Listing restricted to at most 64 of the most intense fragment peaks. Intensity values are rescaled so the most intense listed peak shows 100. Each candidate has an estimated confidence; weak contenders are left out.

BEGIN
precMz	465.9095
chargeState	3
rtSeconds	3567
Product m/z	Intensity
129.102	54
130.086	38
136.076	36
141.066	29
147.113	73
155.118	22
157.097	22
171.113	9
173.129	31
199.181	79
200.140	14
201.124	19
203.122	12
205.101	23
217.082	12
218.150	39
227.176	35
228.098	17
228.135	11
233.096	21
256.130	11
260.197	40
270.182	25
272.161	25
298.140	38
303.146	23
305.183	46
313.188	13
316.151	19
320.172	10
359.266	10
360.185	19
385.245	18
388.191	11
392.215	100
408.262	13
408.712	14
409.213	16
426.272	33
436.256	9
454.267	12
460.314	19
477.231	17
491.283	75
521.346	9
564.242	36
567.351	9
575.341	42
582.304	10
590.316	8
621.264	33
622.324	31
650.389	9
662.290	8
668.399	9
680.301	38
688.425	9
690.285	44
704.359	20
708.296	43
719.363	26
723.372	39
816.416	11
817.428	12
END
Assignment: YREDGSLDTVIK 99%
Mass error: +1.8 ppm | Intensity explained: 36% | Cleavages seen: 9 of 11 | Protein match: MORN repeat protein (HMPREF0397_0542, D5RBF7) | Residues: 224-235 | Taxon: Fusobacterium nucleatum | Order taken from the database: Y1-R2, E3-D4
Fragment assignments:
129.10 y1-H2O
130.09 y1-NH3
136.08 Y immonium
147.11 y1
260.20 y2
298.14 internal SLD-H2O
303.15 b2-NH3
316.15 internal SLD
320.17 b2
359.27 y3
460.31 y4
564.24 b4
575.34 y5
621.26 b5
680.30 a6
688.43 y6
690.29 b6-H2O
708.30 b6

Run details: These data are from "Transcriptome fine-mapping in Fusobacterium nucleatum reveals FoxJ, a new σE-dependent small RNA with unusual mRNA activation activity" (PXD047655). The specimen is from Fusobacterium nucleatum subsp. nucleatum ATCC 23726. Sample details: strain: ATCC 23726; material: cells; genome: NZ_CP028109.1. The digestion used trypsin. MS/MS on Orbitrap Fusion, fragmentation by HCD.